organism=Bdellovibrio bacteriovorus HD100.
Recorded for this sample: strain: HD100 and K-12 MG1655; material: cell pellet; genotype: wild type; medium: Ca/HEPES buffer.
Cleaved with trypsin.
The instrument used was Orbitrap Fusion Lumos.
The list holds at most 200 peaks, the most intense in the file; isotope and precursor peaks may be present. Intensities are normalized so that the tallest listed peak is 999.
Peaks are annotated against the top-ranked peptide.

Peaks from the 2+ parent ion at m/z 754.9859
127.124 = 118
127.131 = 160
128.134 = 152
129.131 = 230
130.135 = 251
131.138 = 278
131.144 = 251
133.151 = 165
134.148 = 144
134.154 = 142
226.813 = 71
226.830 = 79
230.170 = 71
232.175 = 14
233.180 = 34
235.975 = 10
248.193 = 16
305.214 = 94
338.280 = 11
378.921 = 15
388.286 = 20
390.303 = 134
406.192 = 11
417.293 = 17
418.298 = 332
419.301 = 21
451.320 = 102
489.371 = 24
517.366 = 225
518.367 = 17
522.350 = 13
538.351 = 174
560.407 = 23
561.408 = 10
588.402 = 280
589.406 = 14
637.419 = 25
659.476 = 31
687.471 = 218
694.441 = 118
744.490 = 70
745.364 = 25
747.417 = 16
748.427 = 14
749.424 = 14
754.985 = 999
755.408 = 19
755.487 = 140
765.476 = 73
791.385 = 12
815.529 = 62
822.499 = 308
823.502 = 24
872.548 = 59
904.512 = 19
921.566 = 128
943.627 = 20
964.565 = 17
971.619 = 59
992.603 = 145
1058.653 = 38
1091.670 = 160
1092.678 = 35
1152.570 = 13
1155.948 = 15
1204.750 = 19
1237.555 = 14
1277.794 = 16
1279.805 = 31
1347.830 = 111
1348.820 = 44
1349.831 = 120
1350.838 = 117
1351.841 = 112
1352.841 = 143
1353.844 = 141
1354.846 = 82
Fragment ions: 451.32 is y1 +K(+304.21) | 538.35 is y2 +S | 637.42 is y3 +V | 694.44 is y4 +G | 765.48 is y5 +A | 822.50 is y6 +G | 921.57 is y7 +V | 992.60 is y8 +A | 1091.67 is y9 +V | 418.30 is b1 +(+304.21)-I | 517.37 is b2 +V | 588.40 is b3 +A | 687.47 is b4 +V | 744.49 is b5 +G | 815.53 is b6 +A | 872.55 is b7 +G | 971.62 is b8 +V | 1058.65 is b9 +S | 390.30 is a1 | 489.37 is a2 | 560.41 is a3 | 659.48 is a4 | 943.63 is a8 | 754.99 is precursor(2+) | 305.21 is whole tag | 127.12 is reporter ion | 127.13 is reporter ion | 128.13 is reporter ion | 129.13 is reporter ion | 130.14 is reporter ion | 131.14 is reporter ion | 131.14 is reporter ion | 133.15 is reporter ion | 134.15 is reporter ion | 134.15 is reporter ion | 419.30 is b1 iso1 | 518.37 is b2 iso1 | 561.41 is a3 iso1 | 589.41 is b3 iso1 | 755.49 is precursor(2+) iso1 | 823.50 is y6 iso1 | 1092.68 is y9 iso1
Proposed peptide: (+304.21)-IVAVGAGVSK(+304.21), 99%
Modifications: a TMTpro tag on the N-terminus and a TMTpro tag on K10
Molecular formula: C56[13C]14H123N13[15N]4O18
Calculated mass: 1507.9583 Da
Error: -0.7 ppm
Intensity explained: 80%
Cleavages seen: 9 of 9
Protein's organism: Bdellovibrio bacteriovorus